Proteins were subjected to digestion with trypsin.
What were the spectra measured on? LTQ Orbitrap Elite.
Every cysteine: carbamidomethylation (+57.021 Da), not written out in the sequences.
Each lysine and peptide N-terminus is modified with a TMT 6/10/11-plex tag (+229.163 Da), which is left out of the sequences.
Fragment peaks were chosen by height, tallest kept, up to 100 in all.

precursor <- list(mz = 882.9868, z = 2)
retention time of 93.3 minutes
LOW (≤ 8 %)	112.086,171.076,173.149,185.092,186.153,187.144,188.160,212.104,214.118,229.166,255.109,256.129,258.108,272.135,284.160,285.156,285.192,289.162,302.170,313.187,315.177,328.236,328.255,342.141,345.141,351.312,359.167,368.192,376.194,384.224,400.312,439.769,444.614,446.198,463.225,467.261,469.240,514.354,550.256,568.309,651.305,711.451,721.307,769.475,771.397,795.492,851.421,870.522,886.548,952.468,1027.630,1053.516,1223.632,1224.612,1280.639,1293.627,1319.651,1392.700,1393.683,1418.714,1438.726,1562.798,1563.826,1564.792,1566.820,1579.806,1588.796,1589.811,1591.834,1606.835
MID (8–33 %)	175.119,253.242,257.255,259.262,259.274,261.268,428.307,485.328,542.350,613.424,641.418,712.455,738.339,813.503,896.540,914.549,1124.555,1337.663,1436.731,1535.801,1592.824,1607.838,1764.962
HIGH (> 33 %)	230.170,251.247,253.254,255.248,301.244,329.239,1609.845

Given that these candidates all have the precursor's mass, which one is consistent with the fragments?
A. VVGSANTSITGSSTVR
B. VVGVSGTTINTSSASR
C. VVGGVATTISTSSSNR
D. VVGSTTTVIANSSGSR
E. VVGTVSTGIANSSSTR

C, namely VVGGVATTISTSSSNR. Matching b and y ions: 7 for A, 7 for B, 24 for C, 7 for D and 8 for E.

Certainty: very high
What each peak is: y1 175.12 | y2 289.16 | y3 376.19 | y4 463.23 | y5 550.26 | y6 651.31 | y7 738.34 | y8 851.42 | y9 952.47 | y10 1053.52 | y11 1124.56 | y12 1223.63 | y13 1280.64 | y14 1337.66 | y15 1436.73 | b1 329.24 | b2 428.31 | b3 485.33 | b4 542.35 | b5 641.42 | b6 712.46 | b7 813.50 | b8 914.55 | b9 1027.63 | y2-NH3 272.14 | y3-NH3 359.17 | y4-NH3 446.20 | y7-NH3 721.31 | y14-H2O 1319.65 | y15-H2O 1418.71 | b7-H2O 795.49 | b8-H2O 896.54 | a1 301.24 | a2 400.31 | a4 514.35 | a5 613.42 | p 1764.96 | int. VGG 214.12 | int. TIS-H2O 284.16 | int. GGVA 285.16 | int. TIS 302.17 | int. VGGV 313.19 | immonium R-NH3 112.09 | cleaved tag 230.17